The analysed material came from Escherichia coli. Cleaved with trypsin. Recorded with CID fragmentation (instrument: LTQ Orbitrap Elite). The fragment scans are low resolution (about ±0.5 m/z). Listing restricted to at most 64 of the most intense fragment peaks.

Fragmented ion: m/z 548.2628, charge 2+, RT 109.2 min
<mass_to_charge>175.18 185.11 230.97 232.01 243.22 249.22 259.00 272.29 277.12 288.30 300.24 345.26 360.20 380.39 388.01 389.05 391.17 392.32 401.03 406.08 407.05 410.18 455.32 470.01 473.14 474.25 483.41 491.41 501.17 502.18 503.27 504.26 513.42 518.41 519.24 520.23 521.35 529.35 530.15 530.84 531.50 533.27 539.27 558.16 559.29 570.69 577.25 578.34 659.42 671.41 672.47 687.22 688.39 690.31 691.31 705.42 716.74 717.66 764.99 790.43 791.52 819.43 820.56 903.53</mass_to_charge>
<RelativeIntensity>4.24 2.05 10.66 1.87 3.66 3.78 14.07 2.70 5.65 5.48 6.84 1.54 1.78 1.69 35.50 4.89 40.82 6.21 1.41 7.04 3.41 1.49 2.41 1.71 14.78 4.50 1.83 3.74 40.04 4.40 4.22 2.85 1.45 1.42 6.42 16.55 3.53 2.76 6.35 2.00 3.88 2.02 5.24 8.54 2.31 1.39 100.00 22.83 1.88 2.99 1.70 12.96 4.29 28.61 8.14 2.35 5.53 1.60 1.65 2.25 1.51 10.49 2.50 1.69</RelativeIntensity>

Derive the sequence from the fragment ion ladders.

The precursor is at m/z 548.2628, its charge is 2+, and its neutral mass is 1094.511 Da.

y series | from C-terminus | start H2O + H+ (19.018):
y1 175.18: +156.16 = R
y2 288.30: +113.12 = L/I
y3 391.17: +102.87 = C
y4 520.23: +129.06 = E
y5 577.25: +57.02 = G
y6 690.31: +113.06 = L/I
y7 819.43: +129.12 = E
Subtracting the last y ion from MH+: 276.09 = a gap that could be E + F, or E + M(+15.99), or L/I + Y

In the b series, reading runs from the N-terminus and begins at a proton (1.007):
b2 277.12: +276.11 = a gap that could be E + F, or E + M(+15.99), or L/I + Y
b3 406.08: +128.96 = E
b4 519.24: +113.16 = L/I
b(n) 705.42: +186.18 = a gap that could be W, or A + D, or E + G, or S + V
Remaining mass between the last b ion and MH+ - H2O: 372.09 = tentatively W + W

What the steps support is <276.11>ELGECLR; they leave the rest open. L is written for L/I.

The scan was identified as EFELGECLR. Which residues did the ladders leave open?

The gap of 276.11 is EF, calculated 276.111.
Total: 1094.507 Da calculated, 1094.511 Da from the precursor.

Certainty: confident
Interpreted peaks: y5 at 577.25; y3 at 391.17; b4-H2O at 501.17; b3-H2O at 388.01; y6 at 690.31; y5 M+1 at 578.34; y4 at 520.23; b2-H2O at 259.00; b6-H2O at 687.22; y7 at 819.43; b5-H2O at 558.16; y6 M+1 at 691.31; b3 at 406.08; b4 at 519.24; y3 M+1 at 392.32; b2 at 277.12; y2 at 288.30; precursor-H2O²⁺ at 539.27; b3-H2O M+1 at 389.05; b6-H2O M+1 at 688.39; y1 at 175.18; a2 at 249.22; y4 M+1 at 521.35; y7 M+1 at 820.56; b6 at 705.42; b7-H2O at 790.43